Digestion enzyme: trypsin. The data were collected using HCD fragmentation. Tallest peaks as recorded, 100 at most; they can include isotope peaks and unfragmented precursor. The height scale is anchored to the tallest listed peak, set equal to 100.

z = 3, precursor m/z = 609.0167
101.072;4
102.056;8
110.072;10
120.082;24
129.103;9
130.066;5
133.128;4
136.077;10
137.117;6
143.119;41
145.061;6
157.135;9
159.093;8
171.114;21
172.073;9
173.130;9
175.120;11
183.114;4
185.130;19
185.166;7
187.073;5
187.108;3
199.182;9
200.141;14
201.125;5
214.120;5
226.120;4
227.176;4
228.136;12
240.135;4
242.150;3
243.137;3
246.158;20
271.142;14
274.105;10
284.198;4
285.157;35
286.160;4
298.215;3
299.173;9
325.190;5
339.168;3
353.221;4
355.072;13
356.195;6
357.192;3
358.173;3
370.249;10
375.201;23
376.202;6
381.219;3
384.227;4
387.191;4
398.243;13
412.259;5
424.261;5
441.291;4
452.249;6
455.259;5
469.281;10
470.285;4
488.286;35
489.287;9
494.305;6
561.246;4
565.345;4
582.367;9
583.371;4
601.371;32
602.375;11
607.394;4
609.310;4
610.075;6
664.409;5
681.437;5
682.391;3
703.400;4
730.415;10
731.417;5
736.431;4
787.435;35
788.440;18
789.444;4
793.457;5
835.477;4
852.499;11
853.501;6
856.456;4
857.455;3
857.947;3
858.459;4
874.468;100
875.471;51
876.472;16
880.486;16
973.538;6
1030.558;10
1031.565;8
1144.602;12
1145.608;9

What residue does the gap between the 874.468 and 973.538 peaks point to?
The interval measures 99.070 and matches valine (V), residue mass 99.068.

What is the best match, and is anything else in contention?
1. GLNIALVNGVSGELIEAR (near certain, 99%)

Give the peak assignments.
874.468 y8, 875.471 y8 M+1, 143.119 a2, 285.157 b3, 488.286 y4, 787.435 y7, 601.371 y5, 375.201 y3, 171.114 b2, 246.158 y2, 185.130 internal IA, 788.440 y7 M+1, 876.472 y8 M+2, 271.142 internal VNG, 200.141 internal LN-CO, 398.243 b4, 228.136 internal LN, 1144.602 y11, 852.499 b9, 175.120 y1, 602.375 y5 M+1, 469.281 b5, 1030.558 y10, 730.415 y6, 274.105 internal SGE, 370.249 a4, 1145.608 y11 M+1, 157.135 internal IA-CO, 199.182 internal LI-CO, 489.287 y4 M+1, 299.173 internal NIA, 582.367 b6, 172.073 internal NG, 102.056 E immonium, 1031.565 y10 M+1, 853.501 b9 M+1, 145.061 internal SG, 973.538 y9, 452.249 b5-NH3, 376.202 y3 M+1, 187.073 internal GE, 214.120 internal VN, 412.259 internal LNIA, 681.437 b7, 664.409 b7-NH3, 731.417 y6 M+1, 789.444 y7 M+2, 284.198 internal ALV, 856.456 y8-H2O, 387.191 internal SGEL, 835.477 b9-NH3, 227.176 internal LI, 384.227 internal LVNG, 583.371 b6 M+1, 286.160 b3 M+1, 470.285 b5 M+1, 381.219 b4-NH3, 857.455 y8-H2O M+1, 298.215 internal IAL, 187.108 internal VS, 358.173 y3-NH3, 243.137 internal EL, 357.192 y3-H2O

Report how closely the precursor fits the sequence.
Error in ppm: +9.7 (calculated m/z 609.0108).

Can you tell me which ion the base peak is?
mz=874.468; ion=y8; description=the last 8 residues (SGELIEAR), charge 1+